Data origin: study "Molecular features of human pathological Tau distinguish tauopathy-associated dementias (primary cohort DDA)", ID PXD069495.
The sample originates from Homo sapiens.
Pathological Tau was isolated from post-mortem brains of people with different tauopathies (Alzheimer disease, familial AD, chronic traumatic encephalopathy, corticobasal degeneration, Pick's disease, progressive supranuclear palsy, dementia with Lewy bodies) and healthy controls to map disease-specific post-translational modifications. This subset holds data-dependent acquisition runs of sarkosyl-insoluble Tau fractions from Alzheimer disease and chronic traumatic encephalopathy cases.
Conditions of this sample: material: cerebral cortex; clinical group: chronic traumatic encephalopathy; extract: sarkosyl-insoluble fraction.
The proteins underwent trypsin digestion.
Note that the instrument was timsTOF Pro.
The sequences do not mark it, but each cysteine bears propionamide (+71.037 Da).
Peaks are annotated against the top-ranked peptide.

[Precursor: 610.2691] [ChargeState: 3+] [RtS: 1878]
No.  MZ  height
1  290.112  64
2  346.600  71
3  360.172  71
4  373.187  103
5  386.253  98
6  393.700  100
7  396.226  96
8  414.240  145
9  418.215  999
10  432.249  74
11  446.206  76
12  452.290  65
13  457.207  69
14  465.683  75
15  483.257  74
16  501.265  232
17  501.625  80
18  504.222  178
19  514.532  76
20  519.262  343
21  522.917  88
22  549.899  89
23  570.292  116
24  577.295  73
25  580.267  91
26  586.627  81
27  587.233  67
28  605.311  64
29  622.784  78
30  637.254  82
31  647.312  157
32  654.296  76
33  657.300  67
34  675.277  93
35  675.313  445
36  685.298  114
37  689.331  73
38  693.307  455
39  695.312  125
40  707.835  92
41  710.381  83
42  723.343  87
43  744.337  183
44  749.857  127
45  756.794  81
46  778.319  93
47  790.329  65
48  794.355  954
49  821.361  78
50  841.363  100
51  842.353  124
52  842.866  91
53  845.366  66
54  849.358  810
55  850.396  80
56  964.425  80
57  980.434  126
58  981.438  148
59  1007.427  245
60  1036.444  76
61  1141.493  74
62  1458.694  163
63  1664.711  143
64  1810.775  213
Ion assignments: y3 +PCK (418.215); y4 +T (519.262); y5 +C (693.307); y6 +T (794.355); y7 +W (980.434); b4 (414.240); b5 +S (501.265); b6 +C (675.313); b7 +C (849.358); b4-H2O (396.226); b5-H2O (483.257); b6-H2O (657.300); a7 (821.361); y7 13C (981.438)
Possible identities:
1. KGEVSCCWTCTPCK [99%]
Modified residues: only the fixed ones | Chemical formula: C75H121N21O24S4 | Precursor error: +4.3 ppm | Matched intensity: 50% | Bonds covered: 8 of 13 | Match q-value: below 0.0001 | Protein: Metabotropic glutamate receptor 5 (GRM5, P41594) | Protein positions: 525-538 | Neutral mass: 1827.785 Da